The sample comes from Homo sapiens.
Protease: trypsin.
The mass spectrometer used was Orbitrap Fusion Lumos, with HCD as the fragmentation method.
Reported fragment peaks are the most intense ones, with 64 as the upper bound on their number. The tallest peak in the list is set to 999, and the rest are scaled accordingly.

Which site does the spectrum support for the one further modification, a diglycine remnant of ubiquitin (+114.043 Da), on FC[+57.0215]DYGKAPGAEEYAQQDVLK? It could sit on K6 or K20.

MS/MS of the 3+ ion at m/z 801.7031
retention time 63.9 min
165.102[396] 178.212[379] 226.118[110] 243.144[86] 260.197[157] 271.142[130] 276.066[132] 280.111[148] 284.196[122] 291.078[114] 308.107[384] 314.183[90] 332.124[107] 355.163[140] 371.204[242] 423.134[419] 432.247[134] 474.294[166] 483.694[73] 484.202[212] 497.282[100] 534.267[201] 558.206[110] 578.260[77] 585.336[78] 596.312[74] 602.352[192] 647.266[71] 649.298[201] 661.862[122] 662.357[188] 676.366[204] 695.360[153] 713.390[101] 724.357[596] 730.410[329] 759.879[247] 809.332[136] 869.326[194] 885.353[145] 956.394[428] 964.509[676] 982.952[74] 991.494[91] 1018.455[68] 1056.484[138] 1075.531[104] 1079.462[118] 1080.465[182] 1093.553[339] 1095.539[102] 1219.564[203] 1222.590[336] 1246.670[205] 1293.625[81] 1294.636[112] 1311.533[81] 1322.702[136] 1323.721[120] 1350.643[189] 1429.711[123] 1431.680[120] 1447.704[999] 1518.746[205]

Supporting ion data: y13(2+) at 724.357, y8 at 964.509 and y13 at 1447.704. Fit: K6, not K20. The position is K6, as in FC[+57.0215]DYGK[+114.0429]APGAEEYAQQDVLK.

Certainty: 99%
Annotation: int APG 226.118 | y2 260.197 | int C[+57.0215]D 276.066 | a2 280.111 | b2 308.107 | int K[+114.0429]A 314.183 | int PGAE 355.163 | int GK[+114.0429]A 371.204 | b3 423.134 | y4 474.294 | int PGAEE 484.202 | int YGK[+114.0429]A 534.267 | int DYGK[+114.0429] 578.260 | y5 602.352 | b11-NH3(2+) 647.266 | y6-NH3 713.390 | y13(2+) 724.357 | y6 730.410 | y14(2+) 759.879 | b6 885.353 | b7 956.394 | y8 964.509 | y9-H2O 1075.531 | y9 1093.553 | y10 1222.590 | y11 1293.625 | y11 M+1 1294.636 | y12 1350.643 | y13-H2O 1429.711 | y13 1447.704 | y14 1518.746